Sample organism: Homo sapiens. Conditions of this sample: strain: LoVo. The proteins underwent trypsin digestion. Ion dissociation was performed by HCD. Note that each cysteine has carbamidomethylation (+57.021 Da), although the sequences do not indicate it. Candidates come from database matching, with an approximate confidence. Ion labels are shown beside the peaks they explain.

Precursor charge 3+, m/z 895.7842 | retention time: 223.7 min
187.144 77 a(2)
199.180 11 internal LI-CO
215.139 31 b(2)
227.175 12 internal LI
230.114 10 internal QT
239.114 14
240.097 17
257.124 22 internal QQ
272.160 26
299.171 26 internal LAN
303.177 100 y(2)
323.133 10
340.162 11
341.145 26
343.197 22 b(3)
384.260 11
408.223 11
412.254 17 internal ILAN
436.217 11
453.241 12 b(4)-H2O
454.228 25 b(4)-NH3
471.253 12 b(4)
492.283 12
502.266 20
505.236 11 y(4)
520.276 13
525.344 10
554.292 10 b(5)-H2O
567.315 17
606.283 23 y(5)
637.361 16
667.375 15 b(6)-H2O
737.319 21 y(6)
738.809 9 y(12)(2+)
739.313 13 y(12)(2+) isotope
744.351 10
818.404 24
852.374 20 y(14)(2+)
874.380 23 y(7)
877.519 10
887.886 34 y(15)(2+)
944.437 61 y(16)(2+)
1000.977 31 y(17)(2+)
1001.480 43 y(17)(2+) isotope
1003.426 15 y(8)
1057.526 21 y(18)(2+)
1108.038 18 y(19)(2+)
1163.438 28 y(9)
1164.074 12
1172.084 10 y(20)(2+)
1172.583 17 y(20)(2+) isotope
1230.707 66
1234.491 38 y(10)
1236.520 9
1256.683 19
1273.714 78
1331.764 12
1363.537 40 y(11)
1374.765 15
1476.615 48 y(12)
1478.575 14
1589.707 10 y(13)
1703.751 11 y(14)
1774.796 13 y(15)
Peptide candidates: {"TIQQTLILANILEACEHMTSDQR": "secure"}
Mods: only the fixed ones | Monoisotopic mass: 2684.3262 Da | Error: +1.7 ppm | Share of listed intensity explained: 66% | Protein: Exosome complex component RRP40 (EXOSC3, Q9NQT5) | Organism: Homo sapiens | Order taken from the database: T1-I2, S20-D21, Q22-R23